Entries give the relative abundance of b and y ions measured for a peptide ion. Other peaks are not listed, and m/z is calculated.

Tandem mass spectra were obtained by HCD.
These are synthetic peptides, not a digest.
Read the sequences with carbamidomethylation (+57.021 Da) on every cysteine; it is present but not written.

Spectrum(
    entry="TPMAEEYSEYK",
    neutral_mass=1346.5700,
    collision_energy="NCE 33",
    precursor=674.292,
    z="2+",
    peakList=[(147.113, 300, "y1"), (199.108, 498, "b2"), (310.176, 656, "y2"), (330.148, 178, "b3"), (401.185, 174, "b4"), (439.219, 107, "y3"), (526.251, 303, "y4"), (530.228, 83, "b5"), (575.242, 20, "y9 2+"), (623.768, 631, "y10 2+"), (659.271, 86, "b6"), (689.314, 299, "y5"), (818.357, 294, "y6"), (822.334, 48, "b7"), (909.366, 19, "b8"), (947.399, 432, "y7"), (1018.436, 1000, "y8"), (1038.408, 17, "b9"), (1149.477, 631, "y9"), (1246.530, 60, "y10")]
)

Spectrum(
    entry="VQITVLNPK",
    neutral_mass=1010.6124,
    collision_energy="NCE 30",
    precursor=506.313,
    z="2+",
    peakList=[(147.113, 17, "y1"), (228.134, 869, "b2"), (244.166, 222, "y2"), (336.208, 23, "y6 2+"), (341.218, 53, "b3"), (358.208, 152, "y3"), (392.750, 4, "y7 2+"), (442.266, 21, "b4"), (456.779, 15, "y8 2+"), (471.293, 175, "y4"), (541.334, 46, "b5"), (570.361, 129, "y5"), (654.419, 3, "b6"), (671.409, 605, "y6"), (784.493, 1000, "y7"), (912.551, 48, "y8")]
)

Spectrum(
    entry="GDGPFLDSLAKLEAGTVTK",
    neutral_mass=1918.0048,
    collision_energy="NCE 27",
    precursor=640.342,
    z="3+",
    peakList=[(147.113, 37, "y1"), (173.056, 137, "b2"), (230.077, 49, "b3"), (248.160, 75, "y2"), (327.130, 34, "b4"), (409.735, 12, "y8 2+"), (473.782, 82, "y9 2+"), (474.198, 48, "b5"), (505.298, 76, "y5"), (509.301, 68, "y10 2+"), (565.843, 36, "y11 2+"), (576.335, 212, "y6"), (587.282, 54, "b6"), (609.359, 293, "y12 2+"), (666.872, 1000, "y13 2+"), (705.378, 180, "y7"), (723.414, 850, "y14 2+"), (796.948, 616, "y15 2+"), (818.462, 172, "y8"), (845.475, 251, "y16 2+"), (873.985, 327, "y17 2+"), (946.557, 53, "y9"), (1017.594, 42, "y10")]
)

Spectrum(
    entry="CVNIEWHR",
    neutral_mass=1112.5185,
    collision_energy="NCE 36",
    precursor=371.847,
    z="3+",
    peakList=[(156.593, 61, "y2 2+"), (175.119, 1000, "y1"), (249.632, 36, "y3 2+"), (260.106, 266, "b2"), (312.178, 603, "y2"), (314.154, 10, "y4 2+"), (370.696, 11, "y5 2+"), (374.149, 366, "b3"), (470.211, 11, "b7 2+"), (487.233, 13, "b4"), (498.257, 800, "y3"), (627.300, 702, "y4"), (740.384, 126, "y5"), (854.427, 94, "y6")]
)

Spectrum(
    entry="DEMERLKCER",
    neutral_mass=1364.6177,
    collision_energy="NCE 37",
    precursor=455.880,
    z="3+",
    peakList=[(175.119, 558, "y1"), (245.077, 192, "b2"), (304.162, 84, "y2"), (353.189, 26, "y5 2+"), (431.240, 203, "y6 2+"), (464.192, 328, "y3"), (495.761, 395, "y7 2+"), (561.281, 1000, "y8 2+"), (592.287, 121, "y4"), (625.803, 135, "y9 2+"), (661.261, 22, "b5"), (705.371, 106, "y5")]
)

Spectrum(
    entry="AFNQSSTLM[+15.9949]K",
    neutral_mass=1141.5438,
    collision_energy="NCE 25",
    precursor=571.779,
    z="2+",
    peakList=[(147.113, 168, "y1"), (219.113, 536, "b2"), (294.148, 188, "y2"), (333.156, 176, "b3"), (405.705, 33, "y7 2+"), (407.232, 133, "y3"), (461.214, 123, "b4"), (462.726, 562, "y8 2+"), (508.280, 203, "y4"), (536.261, 266, "y9 2+"), (548.246, 79, "b5"), (595.312, 326, "y5"), (635.278, 17, "b6"), (682.344, 738, "y6"), (736.326, 12, "b7"), (810.403, 332, "y7"), (849.410, 19, "b8"), (924.445, 1000, "y8"), (996.445, 50, "b9"), (1071.514, 21, "y9")]
)

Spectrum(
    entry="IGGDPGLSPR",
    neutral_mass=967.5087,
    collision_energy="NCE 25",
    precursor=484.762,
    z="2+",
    peakList=[(171.113, 280, "b2"), (175.119, 9, "y1"), (228.134, 92, "b3"), (272.172, 63, "y2"), (313.685, 497, "y6 2+"), (343.161, 710, "b4"), (359.204, 168, "y3"), (371.198, 40, "y7 2+"), (399.709, 8, "y8 2+"), (428.220, 21, "y9 2+"), (440.214, 23, "b5"), (472.288, 30, "y4"), (497.235, 24, "b6"), (529.309, 88, "y5"), (610.320, 54, "b7"), (626.362, 1000, "y6"), (697.352, 16, "b8"), (741.389, 30, "y7"), (794.404, 1, "b9"), (798.410, 148, "y8"), (855.432, 433, "y9")]
)